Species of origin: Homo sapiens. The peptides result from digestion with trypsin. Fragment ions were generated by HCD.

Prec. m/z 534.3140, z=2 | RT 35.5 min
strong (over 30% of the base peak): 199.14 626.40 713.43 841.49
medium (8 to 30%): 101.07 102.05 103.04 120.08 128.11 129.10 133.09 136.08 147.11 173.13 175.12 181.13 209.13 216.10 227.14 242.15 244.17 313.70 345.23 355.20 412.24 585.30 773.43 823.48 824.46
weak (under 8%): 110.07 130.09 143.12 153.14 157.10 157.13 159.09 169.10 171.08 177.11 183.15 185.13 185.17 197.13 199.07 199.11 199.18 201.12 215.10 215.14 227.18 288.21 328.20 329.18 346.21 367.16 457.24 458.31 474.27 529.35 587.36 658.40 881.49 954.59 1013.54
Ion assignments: y1+ +R (175.12) | y2+ +L (288.21) | y3+ +G (345.23) | y4+ +L (458.31) | y5+ +A (529.35) | y6+ +P (626.40) | y6++ (313.70) | y7+ +S (713.43) | y8+ +Q (841.49) | y9+ +L (954.59) | b2+ +[Acetyl]-AL (227.14) | b3+ +Q (355.20) | y3-NH3+ (328.20) | y8-H2O+ (823.48) | y8-NH3+ (824.46) | y8-H2O++ (412.24) | b2-H2O+ (209.13) | a2+ (199.14) | internal AL-CO (157.13) | internal PA (169.10) | internal AL (185.13) | internal QS (216.10) | internal LQ (242.15) | internal LQS (329.18) | immonium Q (101.07)
Top hit: [Acetyl]-ALQSPALGLR
Probability: 0.99
Other possibilities: none
Mods: acetylation on the N-terminus
Elemental formula: C47H82N14O14
Calculated monoisotopic mass: 1066.6135 Da
Precursor mass error: -0.0 ppm
Share of listed intensity explained: 66%
Protein match: Ras GTPase-activating-like protein IQGAP1 (IQGAP1, P46940)
Residues: 327-336
Observed mass: 1066.613 Da
Order not fixed by the main ion series: none